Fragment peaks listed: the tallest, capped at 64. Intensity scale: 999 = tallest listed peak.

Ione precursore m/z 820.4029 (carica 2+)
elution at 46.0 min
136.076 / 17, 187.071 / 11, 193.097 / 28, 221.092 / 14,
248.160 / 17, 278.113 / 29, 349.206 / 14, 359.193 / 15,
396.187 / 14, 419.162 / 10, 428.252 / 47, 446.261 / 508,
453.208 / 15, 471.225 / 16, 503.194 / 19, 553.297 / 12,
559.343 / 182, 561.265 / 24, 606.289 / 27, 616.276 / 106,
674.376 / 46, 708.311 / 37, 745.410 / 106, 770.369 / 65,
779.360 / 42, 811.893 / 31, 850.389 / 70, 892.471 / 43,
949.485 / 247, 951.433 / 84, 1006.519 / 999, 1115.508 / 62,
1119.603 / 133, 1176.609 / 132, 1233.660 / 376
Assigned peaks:
- 248.160: y2
- 349.206: y3
- 446.261: y4
- 559.343: y5
- 674.376: y6
- 745.410: y7
- 892.471: y8
- 949.485: y9
- 1006.519: y10
- 1119.603: y11
- 1176.609: y12
- 1233.660: y13
- 221.092: b2
- 278.113: b3
- 428.252: y4-H2O
- 503.194: b6-H2O
- 616.276: b7-H2O
- 193.097: a2
- 811.893: precursor-NH3^2+
- 187.071: int. GE
- 136.076: imm. Y
Proposed sequence: GYGEGGLGGFADIPTTK
Certainty: 99%
Modifications: none
Chemical formula: C73H110N18O25
Calculated monoisotopic mass: 1638.7890 Da
Precursor mass error: +1.4 ppm
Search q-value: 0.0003
Protein match: Levansucrase (sacB, A0AAI9EJJ2)
Residues: 496-512
Species: Clavibacter nebraskensis
Precursor neutral mass: 1638.791 Da
Stretches of unproven order: G1-Y2, T16-K17

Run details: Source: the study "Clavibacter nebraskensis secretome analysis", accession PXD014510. Sample species: Clavibacter nebraskensis NCPPB 2581. Cells removed by centrifugation and filtration; filtrate concentrated (10 kDa), TCA-acetone precipitation, reduction, alkylation, dialysis, trypsin digestion, C18 desalting; nanoLC (C18, 120 min gradient) Q Exactive. The digest was prepared with trypsin. Tandem mass spectra were obtained on Q Exactive.